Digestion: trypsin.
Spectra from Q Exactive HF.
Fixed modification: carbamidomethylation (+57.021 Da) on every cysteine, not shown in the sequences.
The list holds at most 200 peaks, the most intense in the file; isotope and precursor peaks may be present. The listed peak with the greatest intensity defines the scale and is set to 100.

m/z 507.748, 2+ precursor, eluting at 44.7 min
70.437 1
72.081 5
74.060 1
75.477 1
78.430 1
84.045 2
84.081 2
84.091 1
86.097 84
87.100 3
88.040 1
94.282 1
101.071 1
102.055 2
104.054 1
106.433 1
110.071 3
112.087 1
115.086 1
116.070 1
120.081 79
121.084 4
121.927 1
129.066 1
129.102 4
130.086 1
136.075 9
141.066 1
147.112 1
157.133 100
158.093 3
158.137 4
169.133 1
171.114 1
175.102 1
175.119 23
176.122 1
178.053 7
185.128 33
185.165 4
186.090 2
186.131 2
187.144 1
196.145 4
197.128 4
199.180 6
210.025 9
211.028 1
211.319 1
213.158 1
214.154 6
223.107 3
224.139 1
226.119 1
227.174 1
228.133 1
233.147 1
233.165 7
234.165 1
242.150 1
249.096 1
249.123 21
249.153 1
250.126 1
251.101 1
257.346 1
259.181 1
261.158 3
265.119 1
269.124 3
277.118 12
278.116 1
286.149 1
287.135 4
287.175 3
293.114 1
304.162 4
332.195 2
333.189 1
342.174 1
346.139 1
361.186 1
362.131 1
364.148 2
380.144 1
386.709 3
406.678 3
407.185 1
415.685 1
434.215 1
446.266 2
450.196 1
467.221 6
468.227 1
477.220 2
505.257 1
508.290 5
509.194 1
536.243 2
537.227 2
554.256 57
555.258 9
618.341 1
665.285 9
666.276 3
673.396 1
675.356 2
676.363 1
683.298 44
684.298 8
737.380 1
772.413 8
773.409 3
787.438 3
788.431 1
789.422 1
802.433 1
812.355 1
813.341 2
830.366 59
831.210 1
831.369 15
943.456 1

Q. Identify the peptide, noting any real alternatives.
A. ALFESYER
ID confidence: 0.99

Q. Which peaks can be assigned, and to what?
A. 84.045 -> immonium E-H2O | 86.097 -> immonium L/I | 87.100 -> immonium L/I M+1 | 102.055 -> immonium E | 112.087 -> immonium R-NH3 | 120.081 -> immonium F | 121.084 -> immonium F M+1 | 136.075 -> immonium Y | 157.133 -> a2+ | 158.093 -> y1-NH3+ | 158.137 -> a2+ M+1 | 175.119 -> y1+ | 176.122 -> y1+ M+1 | 185.128 -> b2+ | 186.131 -> b2+ M+1 | 223.107 -> internal SY-CO | 233.165 -> internal LF-CO | 249.123 -> internal FE-CO | 250.126 -> internal FE-CO M+1 | 251.101 -> internal SY | 261.158 -> internal LF | 265.119 -> internal YE-CO | 277.118 -> internal FE | 286.149 -> y2-H2O+ | 287.135 -> y2-NH3+ | 293.114 -> internal YE | 304.162 -> y2+ | 332.195 -> b3+ | 346.139 -> internal FES-H2O | 364.148 -> internal FES | 380.144 -> internal ESY | 406.678 -> y6-H2O++ | 415.685 -> y6++ | 450.196 -> y3-NH3+ | 467.221 -> y3+ | 468.227 -> y3+ M+1 | 536.243 -> y4-H2O+ | 537.227 -> y4-NH3+ | 554.256 -> y4+ | 555.258 -> y4+ M+1 | 665.285 -> y5-H2O+ | 666.276 -> y5-NH3+ | 683.298 -> y5+ | 684.298 -> y5+ M+1 | 812.355 -> y6-H2O+ | 813.341 -> y6-NH3+ | 830.366 -> y6+ | 831.369 -> y6+ M+1 | 943.456 -> y7+

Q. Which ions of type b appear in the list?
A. b2 and b3.

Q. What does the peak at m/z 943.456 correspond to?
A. mz=943.456; ion=y7+; description=the last 7 residues (LFESYER), charge 1+